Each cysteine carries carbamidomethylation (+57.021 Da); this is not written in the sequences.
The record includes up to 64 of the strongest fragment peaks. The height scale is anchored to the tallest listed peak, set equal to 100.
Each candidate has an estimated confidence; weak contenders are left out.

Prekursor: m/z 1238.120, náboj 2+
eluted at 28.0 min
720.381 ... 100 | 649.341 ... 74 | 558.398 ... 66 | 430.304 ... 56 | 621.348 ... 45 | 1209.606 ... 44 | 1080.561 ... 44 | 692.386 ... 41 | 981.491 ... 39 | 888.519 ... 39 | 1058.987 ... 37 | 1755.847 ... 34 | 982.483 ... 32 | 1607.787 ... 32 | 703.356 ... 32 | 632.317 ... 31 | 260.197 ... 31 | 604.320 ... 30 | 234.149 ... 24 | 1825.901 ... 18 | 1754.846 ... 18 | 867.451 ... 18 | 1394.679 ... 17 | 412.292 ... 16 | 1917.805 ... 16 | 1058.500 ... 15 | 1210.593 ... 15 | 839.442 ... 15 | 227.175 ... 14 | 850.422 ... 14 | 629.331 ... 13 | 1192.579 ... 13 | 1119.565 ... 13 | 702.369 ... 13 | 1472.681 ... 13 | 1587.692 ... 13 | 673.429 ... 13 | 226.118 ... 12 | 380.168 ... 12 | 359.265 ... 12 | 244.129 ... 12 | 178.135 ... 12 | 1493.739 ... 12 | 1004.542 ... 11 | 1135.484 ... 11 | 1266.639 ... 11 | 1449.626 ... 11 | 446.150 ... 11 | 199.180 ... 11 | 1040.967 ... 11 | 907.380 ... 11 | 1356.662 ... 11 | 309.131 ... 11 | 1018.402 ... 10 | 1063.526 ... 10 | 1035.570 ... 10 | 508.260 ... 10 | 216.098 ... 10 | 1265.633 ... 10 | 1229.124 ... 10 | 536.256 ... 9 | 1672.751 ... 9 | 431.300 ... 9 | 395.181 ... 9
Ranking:
#1 ILNNGHAFNVEFDDSQDKAVLK isolated at M+1 (prob. 90%)
Modifications: none
Chemical formula: C109H168N30O36
Share of listed intensity explained: 76%
Bond coverage: 14 of 21
From protein: Carbonic anhydrase 2 (CA2, P00918)
Order not shown by the fragments: N3-H6, S15-Q16, L21-K22
Fragment annotation:
199.180,a(2)
216.098,internal SQ
227.175,b(2)
244.129,internal DK
260.197,y(2)
309.131,internal NGH
359.265,y(3)
380.168,internal NGHA
412.292,y(4)-H2O
430.304,y(4)
446.150,internal DDSQ
558.398,y(5)
621.348,a(6)
632.317,b(6)-NH3
649.341,b(6)
673.429,y(6)
692.386,a(7)
702.369,b(7)-H2O
703.356,b(7)-NH3
720.381,b(7)
850.422,b(8)-NH3
867.451,b(8)
888.519,y(8)
981.491,b(9)
1058.500,b(19)++
1058.987,y(19)-NH3++
1063.526,b(10)-NH3
1080.561,b(10)
1192.579,b(11)-NH3
1209.606,b(11)
1229.124,parent-NH3++
1265.633,y(11)
1266.639,y(11) 13C
1356.662,b(12)
1394.679,y(12)
1493.739,y(13)
1607.787,y(14)
1754.846,y(15)
1755.847,y(15) 13C
1825.901,y(16)

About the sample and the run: Species sampled: Homo sapiens. Recorded for this sample: material: lung tissue; clinical group: adjacent non-tumor lung; method: label-free LC-MS/MS, Q Exactive, basic reversed-phase fractionation; fraction: bRPLC fraction 11. Protein digestion was performed with trypsin. Fragmentation by HCD.